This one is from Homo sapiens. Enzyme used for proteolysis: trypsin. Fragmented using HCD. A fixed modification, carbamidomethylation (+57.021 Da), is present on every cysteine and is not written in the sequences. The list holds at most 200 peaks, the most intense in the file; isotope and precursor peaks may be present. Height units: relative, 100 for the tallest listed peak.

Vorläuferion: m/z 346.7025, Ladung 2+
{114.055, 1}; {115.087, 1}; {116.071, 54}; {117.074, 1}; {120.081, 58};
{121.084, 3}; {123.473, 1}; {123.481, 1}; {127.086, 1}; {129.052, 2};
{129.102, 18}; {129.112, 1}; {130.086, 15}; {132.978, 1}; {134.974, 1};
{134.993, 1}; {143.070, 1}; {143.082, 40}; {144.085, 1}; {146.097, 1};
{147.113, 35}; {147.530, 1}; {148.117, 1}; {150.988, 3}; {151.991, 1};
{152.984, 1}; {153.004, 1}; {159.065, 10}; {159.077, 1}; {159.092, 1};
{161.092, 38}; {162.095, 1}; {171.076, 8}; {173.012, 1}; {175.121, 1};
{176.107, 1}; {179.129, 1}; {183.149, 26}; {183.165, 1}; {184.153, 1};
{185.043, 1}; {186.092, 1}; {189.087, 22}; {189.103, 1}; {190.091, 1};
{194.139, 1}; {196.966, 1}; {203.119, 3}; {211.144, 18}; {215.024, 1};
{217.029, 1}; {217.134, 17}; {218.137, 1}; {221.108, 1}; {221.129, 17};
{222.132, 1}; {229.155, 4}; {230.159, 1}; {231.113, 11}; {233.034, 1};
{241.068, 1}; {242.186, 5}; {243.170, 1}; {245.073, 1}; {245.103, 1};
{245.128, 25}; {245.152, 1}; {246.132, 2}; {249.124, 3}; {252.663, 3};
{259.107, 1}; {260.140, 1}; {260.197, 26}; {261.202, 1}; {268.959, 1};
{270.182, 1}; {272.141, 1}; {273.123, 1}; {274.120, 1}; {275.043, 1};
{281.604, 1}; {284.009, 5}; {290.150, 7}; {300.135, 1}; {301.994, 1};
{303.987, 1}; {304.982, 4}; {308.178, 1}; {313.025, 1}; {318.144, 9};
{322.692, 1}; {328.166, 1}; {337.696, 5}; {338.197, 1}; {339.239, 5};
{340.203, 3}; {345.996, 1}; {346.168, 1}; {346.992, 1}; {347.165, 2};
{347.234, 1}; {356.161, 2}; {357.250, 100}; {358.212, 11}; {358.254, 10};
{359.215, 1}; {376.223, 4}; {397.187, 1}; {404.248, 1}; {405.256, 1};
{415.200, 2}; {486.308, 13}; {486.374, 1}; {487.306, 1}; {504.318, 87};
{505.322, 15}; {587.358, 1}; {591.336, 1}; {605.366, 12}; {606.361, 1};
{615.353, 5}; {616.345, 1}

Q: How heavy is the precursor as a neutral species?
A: The value is 691.390 Da, the product of (m/z − 1.00728) and 2.

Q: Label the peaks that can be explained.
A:
mz,ion
147.11,y1
260.20,y2
357.25,y3
504.32,y4
252.66,y4(2+)
605.37,y5
189.09,b2
129.10,y1-H2O
130.09,y1-NH3
242.19,y2-H2O
243.17,y2-NH3
339.24,y3-H2O
486.31,y4-H2O
587.36,y5-H2O
171.08,b2-H2O
318.14,b3-H2O
415.20,b4-H2O
161.09,a2
337.70,prec-H2O(2+)
183.15,int PL-CO
211.14,int PL
217.13,int FP-CO
221.13,int TF-CO
231.11,int TF-H2O
245.13,int FP
249.12,int TF
358.21,int FPL
120.08,imm F
121.08,imm F+i
148.12,y1+i
162.10,a2+i
184.15,int PL-CO+i
190.09,b2+i
218.14,int FP-CO+i
222.13,int TF-CO+i
246.13,int FP+i
261.20,y2+i
338.20,prec-H2O(2+)+i
358.25,y3+i
359.22,int FPL+i
505.32,y4+i

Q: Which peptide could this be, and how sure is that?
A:
1) STFPLK	99%

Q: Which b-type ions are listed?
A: b2.

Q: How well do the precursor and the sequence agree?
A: We calculate m/z 346.7025, so the error is 0.0 ppm.

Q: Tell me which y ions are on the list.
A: y1, y2, y3, y4 and y5.